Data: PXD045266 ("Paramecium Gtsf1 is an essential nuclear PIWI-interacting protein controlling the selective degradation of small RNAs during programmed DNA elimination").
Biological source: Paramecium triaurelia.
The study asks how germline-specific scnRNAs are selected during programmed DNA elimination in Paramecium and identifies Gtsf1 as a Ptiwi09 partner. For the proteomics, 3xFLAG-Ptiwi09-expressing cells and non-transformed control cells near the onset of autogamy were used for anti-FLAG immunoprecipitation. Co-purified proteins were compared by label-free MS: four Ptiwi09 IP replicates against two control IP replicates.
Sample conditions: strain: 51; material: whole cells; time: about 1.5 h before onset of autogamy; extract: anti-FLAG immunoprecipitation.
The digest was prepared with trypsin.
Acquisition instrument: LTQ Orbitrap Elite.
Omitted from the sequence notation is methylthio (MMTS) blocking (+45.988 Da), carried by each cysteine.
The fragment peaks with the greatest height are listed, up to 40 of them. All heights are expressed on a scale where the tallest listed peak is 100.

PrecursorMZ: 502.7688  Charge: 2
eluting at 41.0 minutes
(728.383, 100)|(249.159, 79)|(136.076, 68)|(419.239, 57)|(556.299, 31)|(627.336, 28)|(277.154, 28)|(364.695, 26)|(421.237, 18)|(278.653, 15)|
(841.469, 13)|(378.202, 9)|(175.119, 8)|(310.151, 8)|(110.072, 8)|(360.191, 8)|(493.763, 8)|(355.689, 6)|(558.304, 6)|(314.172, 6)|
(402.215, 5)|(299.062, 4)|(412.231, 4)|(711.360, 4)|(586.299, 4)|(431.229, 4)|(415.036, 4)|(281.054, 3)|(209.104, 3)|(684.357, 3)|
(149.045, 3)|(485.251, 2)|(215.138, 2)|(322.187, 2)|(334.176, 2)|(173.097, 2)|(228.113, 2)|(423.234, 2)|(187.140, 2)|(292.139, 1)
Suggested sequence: YLTAHPFR
ID confidence: confident, 99%
Could also be: none close
PTMs: none | Formula: C48H69N13O11 | Theoretical neutral mass: 1003.5240 Da | Precursor mass error: -0.9 ppm | Stretches of unproven order: none
Fragment matches: y6 (728.383) | a2 (249.159) | Y immonium (136.076) | y3 (419.239) | y4 (556.299) | y5 (627.336) | b2 (277.154) | y6 2+ (364.695) | y7 2+ (421.237) | y4 2+ (278.653) | y7 (841.469) | b3 (378.202) | y1 (175.119) | TAH internal (310.151) | H immonium (110.072) | b3-H2O (360.191) | precursor-H2O 2+ (493.763) | y6-H2O 2+ (355.689) | a5 (558.304) | y5 2+ (314.172) | y3-NH3 (402.215) | y7-H2O 2+ (412.231) | y6-NH3 (711.360) | b5 (586.299) | b4-H2O (431.229) | AH internal (209.104) | LT internal (215.138) | y2 (322.187) | LTAH internal (423.234) | TAH-H2O internal (292.139)